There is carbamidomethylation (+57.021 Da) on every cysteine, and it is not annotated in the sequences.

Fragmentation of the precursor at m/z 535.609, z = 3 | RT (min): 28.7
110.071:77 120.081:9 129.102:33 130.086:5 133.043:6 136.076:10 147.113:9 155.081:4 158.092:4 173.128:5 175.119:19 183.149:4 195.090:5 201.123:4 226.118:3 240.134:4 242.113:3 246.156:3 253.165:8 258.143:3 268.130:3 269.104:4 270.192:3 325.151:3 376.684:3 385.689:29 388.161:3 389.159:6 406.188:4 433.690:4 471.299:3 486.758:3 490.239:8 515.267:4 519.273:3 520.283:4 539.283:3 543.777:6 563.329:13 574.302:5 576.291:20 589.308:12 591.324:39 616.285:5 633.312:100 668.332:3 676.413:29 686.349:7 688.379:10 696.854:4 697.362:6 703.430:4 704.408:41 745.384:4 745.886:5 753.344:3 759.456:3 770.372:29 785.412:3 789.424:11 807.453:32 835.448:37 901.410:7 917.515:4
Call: LRYSAIMHGGLCAR (confident)
Modified residues: only the fixed ones
Calculated mass: 1603.8075 Da
Matched intensity: 74%
Residues the ladder does not order: L1-R2, Y3-S4
Assigned peaks:
110.071 77 imm H
120.081 9 ?
129.102 33 ?
130.086 5 ?
133.043 6 imm C(cam)
136.076 10 imm Y
147.113 9 ?
155.081 4 ?
158.092 4 y1-NH3
173.128 5 ?
175.119 19 y1
183.149 4 ?
195.090 5 ?
201.123 4 ?
226.118 3 ?
240.134 4 ?
242.113 3 ?
246.156 3 y2
253.165 8 b2-NH3
258.143 3 ?
268.130 3 ?
269.104 4 int. MH
270.192 3 b2
325.151 3 ?
376.684 3 ?
385.689 29 y7²⁺
388.161 3 int. GGLC
389.159 6 y3-NH3
406.188 4 y3
433.690 4 ?
471.299 3 ?
486.758 3 b8²⁺
490.239 8 ?
515.267 4 b9²⁺
519.273 3 y4
520.283 4 b4
539.283 3 ?
543.777 6 b10²⁺
563.329 13 a5
574.302 5 b5-NH3
576.291 20 y5
589.308 12 ?
591.324 39 b5
616.285 5 y6-NH3
633.312 100 y6
668.332 3 ?
676.413 29 a6
686.349 7 ?
688.379 10 ?
696.854 4 ?
697.362 6 ?
703.430 4 ?
704.408 41 b6
745.384 4 ?
745.886 5 ?
753.344 3 y7-NH3
759.456 3 ?
770.372 29 y7
785.412 3 ?
789.424 11 ?
807.453 32 a7
835.448 37 b7
901.410 7 y8
917.515 4 ?

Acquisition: The sample: run type: standard. Fragmented using HCD. Origin: chemical peptide synthesis.